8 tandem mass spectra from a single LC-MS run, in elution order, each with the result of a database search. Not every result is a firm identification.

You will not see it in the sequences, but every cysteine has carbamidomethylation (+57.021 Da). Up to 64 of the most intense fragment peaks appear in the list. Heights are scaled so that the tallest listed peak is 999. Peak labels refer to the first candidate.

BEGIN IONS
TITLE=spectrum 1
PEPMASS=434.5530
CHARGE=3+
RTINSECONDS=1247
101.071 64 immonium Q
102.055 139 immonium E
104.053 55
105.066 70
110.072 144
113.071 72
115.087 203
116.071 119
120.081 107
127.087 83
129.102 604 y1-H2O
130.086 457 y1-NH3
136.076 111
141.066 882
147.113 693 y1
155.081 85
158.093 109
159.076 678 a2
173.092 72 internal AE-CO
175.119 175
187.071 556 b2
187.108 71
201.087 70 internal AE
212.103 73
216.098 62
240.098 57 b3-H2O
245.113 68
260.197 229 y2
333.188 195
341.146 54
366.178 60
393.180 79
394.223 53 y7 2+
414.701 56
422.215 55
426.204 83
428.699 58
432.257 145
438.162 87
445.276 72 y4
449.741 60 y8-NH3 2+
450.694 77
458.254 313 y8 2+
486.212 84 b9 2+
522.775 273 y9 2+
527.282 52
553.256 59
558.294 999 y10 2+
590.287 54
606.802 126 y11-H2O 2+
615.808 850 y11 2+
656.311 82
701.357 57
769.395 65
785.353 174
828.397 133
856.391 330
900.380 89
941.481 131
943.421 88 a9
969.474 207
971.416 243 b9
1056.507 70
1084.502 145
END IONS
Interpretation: ADAEQRGENALK
Probability: 99%
Theoretical neutral mass: 1300.6371 Da
Share of listed intensity explained: 57%
Order not fixed by the main ion series: R6-E8

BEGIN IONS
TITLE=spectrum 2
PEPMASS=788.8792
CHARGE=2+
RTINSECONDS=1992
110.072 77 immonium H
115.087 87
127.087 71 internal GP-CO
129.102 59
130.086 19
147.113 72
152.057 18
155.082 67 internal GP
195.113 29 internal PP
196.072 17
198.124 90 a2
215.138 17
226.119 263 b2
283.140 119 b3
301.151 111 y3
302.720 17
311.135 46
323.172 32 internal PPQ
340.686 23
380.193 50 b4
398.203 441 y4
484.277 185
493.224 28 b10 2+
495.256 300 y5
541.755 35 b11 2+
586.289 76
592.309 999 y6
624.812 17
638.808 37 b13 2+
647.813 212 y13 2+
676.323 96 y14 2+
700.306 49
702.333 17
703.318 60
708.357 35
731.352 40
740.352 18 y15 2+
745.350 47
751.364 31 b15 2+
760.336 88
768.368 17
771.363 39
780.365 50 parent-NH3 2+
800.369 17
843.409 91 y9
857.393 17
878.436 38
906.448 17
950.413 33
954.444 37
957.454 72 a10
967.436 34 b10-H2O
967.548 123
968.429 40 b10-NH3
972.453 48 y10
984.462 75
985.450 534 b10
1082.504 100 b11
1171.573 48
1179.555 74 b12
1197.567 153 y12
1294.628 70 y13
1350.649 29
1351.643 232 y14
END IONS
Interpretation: PQGPPQQ[Deamidated]GGHPPPPQG
Probability: 95%
Theoretical neutral mass: 1575.7430 Da
Share of listed intensity explained: 76%
Order not fixed by the main ion series: P5-Q6, G8-H10, P14-Q15

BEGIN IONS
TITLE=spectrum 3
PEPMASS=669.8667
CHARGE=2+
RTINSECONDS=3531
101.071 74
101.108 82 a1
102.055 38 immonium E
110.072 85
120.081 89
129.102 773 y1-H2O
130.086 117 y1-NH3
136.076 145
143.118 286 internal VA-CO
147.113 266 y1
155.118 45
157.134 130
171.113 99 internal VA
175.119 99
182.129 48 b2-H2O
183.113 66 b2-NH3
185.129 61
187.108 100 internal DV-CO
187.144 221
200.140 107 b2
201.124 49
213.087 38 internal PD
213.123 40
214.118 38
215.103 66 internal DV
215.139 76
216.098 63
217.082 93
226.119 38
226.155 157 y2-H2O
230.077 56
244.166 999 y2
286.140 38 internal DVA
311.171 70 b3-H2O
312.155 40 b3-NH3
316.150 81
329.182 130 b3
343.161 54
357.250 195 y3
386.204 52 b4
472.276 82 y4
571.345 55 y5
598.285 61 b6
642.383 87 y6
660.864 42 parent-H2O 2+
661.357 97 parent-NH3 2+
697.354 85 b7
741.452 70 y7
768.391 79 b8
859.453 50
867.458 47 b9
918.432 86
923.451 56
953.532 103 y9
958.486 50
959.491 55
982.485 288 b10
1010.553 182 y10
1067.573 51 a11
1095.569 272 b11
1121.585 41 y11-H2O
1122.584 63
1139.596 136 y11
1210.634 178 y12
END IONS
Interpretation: KAEGPDVAVDLPK
Probability: 99%
Theoretical neutral mass: 1337.7191 Da
Share of listed intensity explained: 75%
Order not fixed by the main ion series: P5-D6

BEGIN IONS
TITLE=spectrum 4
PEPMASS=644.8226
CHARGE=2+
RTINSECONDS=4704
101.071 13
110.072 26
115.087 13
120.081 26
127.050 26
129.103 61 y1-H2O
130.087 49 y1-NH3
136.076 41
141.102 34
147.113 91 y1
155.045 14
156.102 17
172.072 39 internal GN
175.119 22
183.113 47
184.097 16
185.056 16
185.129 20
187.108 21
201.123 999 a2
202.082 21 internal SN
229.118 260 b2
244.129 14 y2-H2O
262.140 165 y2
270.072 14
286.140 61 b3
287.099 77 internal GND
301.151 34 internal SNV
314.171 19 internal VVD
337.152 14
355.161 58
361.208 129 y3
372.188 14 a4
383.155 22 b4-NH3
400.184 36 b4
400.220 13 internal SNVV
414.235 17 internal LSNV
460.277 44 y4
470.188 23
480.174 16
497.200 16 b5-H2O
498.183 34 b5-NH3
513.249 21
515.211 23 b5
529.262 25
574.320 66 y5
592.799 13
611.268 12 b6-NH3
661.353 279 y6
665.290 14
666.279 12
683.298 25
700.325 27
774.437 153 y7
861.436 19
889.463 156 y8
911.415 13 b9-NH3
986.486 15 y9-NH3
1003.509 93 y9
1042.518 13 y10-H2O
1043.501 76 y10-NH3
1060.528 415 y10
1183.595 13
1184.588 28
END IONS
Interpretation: N[Deamidated]LGNDLSNVVDK
Probability: 99%
Theoretical neutral mass: 1287.6307 Da
Share of listed intensity explained: 84%
Order not fixed by the main ion series: N1-L2

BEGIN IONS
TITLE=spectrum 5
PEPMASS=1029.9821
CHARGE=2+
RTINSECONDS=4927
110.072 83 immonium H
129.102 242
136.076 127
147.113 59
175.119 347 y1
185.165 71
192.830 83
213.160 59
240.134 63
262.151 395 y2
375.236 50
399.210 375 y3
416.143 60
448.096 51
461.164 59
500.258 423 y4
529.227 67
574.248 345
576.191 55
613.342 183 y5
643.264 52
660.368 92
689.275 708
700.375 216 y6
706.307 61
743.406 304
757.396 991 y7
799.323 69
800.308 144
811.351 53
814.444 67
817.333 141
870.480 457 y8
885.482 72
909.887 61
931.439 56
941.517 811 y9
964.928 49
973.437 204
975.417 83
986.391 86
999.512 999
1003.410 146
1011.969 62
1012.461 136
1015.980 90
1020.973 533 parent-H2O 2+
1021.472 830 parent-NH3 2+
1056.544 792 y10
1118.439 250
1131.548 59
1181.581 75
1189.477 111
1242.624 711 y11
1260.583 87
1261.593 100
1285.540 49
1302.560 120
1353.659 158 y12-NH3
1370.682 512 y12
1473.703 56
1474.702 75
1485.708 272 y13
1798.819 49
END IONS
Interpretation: [Carbamyl]-Q[Deamidated]KICDQWDALGSLTHSR
Probability: 95%
Theoretical neutral mass: 2057.9589 Da
Share of listed intensity explained: 57%
Order not fixed by the main ion series: Q1-C4

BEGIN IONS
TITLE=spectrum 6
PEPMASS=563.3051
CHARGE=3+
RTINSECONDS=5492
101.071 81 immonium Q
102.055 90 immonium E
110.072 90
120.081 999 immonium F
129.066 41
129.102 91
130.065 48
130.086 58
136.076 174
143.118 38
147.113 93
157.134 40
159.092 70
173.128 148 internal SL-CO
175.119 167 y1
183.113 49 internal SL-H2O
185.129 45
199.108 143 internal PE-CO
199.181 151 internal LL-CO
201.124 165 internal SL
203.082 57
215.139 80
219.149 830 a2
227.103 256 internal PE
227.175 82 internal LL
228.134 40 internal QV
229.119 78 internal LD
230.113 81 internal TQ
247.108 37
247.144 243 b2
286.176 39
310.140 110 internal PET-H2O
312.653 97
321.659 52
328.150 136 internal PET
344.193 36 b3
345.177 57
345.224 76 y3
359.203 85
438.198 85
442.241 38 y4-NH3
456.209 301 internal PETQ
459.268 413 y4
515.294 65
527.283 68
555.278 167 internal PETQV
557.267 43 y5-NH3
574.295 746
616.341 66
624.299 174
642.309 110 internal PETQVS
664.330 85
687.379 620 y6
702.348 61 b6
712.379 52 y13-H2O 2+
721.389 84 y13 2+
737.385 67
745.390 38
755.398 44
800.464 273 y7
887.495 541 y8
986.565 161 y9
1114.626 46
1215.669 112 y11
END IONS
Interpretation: FVPETQVSLLDNGLR
Probability: 99%
Theoretical neutral mass: 1686.8941 Da
Share of listed intensity explained: 71%
Order not fixed by the main ion series: F1-V2, T5-Q6, L10-D11, G13-L14

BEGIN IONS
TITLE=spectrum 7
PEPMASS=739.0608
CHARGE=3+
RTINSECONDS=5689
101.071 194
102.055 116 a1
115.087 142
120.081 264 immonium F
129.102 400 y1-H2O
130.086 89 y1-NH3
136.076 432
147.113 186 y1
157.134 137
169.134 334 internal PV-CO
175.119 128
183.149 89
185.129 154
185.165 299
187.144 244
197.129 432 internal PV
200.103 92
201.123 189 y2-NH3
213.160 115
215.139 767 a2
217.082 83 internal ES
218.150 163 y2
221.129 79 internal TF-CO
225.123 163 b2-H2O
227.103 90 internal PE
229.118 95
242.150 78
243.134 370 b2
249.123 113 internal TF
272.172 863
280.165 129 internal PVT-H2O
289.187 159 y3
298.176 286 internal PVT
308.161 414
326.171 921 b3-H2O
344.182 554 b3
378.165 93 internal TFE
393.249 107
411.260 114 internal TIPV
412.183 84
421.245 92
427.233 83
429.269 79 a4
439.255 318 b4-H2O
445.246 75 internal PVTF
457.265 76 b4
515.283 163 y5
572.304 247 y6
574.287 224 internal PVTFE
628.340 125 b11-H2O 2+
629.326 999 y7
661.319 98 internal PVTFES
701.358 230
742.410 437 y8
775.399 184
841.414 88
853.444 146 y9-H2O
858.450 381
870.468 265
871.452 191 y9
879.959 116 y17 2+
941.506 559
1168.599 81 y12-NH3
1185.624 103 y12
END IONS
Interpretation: EITIPVTFESRAQ[Deamidated]LGGPEAAK
Probability: 55%
Other contenders: EITIPVTFESR[Deamidated]AQLGGPEAAK - 40%

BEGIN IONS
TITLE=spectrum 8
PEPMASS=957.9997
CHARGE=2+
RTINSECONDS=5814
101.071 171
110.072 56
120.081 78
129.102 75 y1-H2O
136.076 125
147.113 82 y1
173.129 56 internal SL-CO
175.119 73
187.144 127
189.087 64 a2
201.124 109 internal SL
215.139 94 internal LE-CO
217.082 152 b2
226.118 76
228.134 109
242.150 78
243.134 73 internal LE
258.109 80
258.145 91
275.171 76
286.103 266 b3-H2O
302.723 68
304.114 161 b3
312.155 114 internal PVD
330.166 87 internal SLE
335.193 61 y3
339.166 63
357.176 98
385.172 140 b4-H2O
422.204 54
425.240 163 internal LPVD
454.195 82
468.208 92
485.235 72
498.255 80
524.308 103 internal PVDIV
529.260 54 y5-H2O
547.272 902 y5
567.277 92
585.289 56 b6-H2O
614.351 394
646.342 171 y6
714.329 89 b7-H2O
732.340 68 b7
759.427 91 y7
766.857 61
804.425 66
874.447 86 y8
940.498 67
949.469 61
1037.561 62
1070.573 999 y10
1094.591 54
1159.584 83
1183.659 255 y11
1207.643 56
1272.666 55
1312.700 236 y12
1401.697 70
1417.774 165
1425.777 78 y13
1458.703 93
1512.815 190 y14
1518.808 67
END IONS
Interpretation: SESVSLELPVDIVPDSTK
Probability: 99%
Theoretical neutral mass: 1913.9834 Da
Share of listed intensity explained: 61%
Order not fixed by the main ion series: S1-E2, P9-V10, P14-D15, S16-T17

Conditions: The sample was obtained from Homo sapiens. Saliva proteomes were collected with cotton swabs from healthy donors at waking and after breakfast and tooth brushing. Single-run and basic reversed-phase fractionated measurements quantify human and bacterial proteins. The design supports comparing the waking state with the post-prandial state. Sample details: material: saliva; clinical group: healthy; fraction: 1. Fragmentation was done with HCD.